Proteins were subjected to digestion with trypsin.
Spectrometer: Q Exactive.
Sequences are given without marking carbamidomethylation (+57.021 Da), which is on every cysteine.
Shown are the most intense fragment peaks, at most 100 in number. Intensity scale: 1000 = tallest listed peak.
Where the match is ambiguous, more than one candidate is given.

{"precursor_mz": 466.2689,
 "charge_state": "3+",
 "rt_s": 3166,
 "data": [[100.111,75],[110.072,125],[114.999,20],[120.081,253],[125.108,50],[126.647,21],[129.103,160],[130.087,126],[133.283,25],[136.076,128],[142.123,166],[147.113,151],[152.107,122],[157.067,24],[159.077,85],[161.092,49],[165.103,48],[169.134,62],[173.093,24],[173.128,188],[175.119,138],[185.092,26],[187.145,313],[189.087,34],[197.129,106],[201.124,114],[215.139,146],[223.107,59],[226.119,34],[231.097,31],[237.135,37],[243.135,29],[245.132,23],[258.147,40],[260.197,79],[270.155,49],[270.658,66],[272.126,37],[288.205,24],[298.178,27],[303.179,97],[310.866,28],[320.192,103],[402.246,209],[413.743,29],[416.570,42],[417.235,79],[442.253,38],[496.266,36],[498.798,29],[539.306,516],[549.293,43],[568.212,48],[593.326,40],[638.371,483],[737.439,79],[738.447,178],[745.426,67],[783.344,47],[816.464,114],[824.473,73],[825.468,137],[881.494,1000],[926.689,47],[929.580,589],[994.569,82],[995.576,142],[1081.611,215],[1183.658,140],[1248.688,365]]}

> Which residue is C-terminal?
R = arginine.

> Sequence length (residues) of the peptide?
Its length is 13 residues.

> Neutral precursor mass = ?
1395.785 Da, the result of (m/z minus 1.00728) times 3.

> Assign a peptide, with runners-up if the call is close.
LTTSLGSVVHVQR [0.99]

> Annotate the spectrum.
- y(8), 881.494
- y(4), 539.306
- y(5), 638.371
- a(2), 187.145
- y(10), 1081.611
- y(3), 402.246
- int SL-CO, 173.128
- b(2), 215.139
- y(1), 175.119
- immonium H, 110.072
- int SL, 201.124
- b(2)-H2O, 197.129
- y(2), 303.179
- y(9), 994.569
- y(6), 737.439
- y(7), 824.473
- y(4)^2+, 270.155
- int TS-CO, 161.092
- int VH, 237.135
- int TS, 189.087
- b(3)-H2O, 298.178